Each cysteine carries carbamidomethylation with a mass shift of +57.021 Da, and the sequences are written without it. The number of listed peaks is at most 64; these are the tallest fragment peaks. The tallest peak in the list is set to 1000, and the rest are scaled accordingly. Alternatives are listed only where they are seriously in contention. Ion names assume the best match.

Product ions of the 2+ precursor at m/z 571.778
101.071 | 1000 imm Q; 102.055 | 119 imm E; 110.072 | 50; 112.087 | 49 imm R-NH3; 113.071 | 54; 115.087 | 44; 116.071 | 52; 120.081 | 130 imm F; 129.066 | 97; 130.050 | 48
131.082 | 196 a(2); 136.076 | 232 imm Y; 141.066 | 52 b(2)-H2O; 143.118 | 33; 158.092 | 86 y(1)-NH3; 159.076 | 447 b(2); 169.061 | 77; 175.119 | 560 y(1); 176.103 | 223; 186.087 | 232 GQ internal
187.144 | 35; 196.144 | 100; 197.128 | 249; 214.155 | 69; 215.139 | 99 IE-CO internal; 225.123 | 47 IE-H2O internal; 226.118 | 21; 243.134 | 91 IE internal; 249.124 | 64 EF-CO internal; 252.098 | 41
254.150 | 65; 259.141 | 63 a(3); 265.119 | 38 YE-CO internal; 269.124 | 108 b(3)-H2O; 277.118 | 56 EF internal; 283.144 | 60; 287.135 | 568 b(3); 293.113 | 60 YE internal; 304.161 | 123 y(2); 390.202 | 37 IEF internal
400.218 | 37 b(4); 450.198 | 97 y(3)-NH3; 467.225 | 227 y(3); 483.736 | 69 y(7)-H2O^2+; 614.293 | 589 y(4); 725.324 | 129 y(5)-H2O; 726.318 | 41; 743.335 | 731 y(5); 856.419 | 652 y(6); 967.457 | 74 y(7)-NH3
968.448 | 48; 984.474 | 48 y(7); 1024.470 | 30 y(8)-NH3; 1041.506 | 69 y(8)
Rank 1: TGQIEFYER (almost certain)
Modifications: none | Monoisotopic mass: 1141.5404 Da | Share of listed intensity explained: 84% | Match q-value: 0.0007 | Measured neutral mass: 1141.541 Da | Termini: one end was not made by the enzyme | Stretches of unproven order: none

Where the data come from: The sample comes from Synechococcus elongatus PCC 7942 = FACHB-805. Cleaved with trypsin. Tandem mass spectra were obtained on Q Exactive.